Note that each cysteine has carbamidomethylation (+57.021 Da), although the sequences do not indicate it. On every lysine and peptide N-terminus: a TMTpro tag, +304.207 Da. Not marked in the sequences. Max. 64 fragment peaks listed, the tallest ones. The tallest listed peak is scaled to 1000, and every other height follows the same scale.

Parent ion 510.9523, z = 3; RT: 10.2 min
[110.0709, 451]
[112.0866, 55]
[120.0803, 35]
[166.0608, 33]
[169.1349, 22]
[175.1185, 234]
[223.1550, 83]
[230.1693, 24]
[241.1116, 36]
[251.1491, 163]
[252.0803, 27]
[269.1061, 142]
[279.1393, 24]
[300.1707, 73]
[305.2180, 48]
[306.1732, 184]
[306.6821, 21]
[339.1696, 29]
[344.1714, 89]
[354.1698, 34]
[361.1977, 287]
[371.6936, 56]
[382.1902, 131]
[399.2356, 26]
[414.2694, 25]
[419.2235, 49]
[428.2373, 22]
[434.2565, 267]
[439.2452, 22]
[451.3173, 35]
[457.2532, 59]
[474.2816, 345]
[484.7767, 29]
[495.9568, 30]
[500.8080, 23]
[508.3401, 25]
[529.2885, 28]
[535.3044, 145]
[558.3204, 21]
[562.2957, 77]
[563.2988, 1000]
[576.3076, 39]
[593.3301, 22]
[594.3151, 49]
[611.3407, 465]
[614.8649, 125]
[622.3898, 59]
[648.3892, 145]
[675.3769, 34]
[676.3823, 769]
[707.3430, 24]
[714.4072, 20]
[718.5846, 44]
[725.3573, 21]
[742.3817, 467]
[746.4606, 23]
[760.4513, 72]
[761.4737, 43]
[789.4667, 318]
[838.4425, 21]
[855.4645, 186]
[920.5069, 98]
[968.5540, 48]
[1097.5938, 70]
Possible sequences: {"EEILMHLWR": "99%"}
PTMs: only the fixed ones; Molecular formula: C64[13C]7H112N16[15N]2O17S; Calculated mass: 1529.8349 Da; Precursor error: +0.1 ppm; Bonds covered: 8 of 8; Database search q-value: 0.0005; Protein match: Beta-Ala-His dipeptidase (CNDP1, Q96KN2); Organism: Homo sapiens; Precursor neutral mass: 1529.835 Da; Order taken from the database: none
Annotated peaks:
110.0709  imm. H
112.0866  imm. R-NH3
175.1185  y1
223.1550  int(HL-CO)
241.1116  int(MH-CO)
251.1491  int(HL)
269.1061  int(MH)
300.1707  int(LW)
306.1732  y4++
344.1714  y2-NH3
361.1977  y2
371.6936  y5++
382.1902  int(LMH)
428.2373  y6++
434.2565  b1
457.2532  y3-NH3
474.2816  y3
484.7767  y7++
529.2885  b6++
535.3044  a2
563.2988  b2
593.3301  y4-H2O
594.3151  y4-NH3
611.3407  y4
648.3892  a3
676.3823  b3
725.3573  y5-NH3
742.3817  y5
761.4737  a4
789.4667  b4
838.4425  y6-NH3
855.4645  y6
920.5069  b5
968.5540  y7
1097.5938  y8

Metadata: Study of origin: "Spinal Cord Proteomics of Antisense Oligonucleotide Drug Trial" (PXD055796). The biological source of the sample is Homo sapiens. Recorded for this sample: run type: fraction series; material: spinal cord tissue; extract: high-pH reversed-phase peptide fraction; fraction: 06. Cleaved with trypsin. Tandem mass spectra were obtained on Orbitrap Astral by means of HCD fragmentation.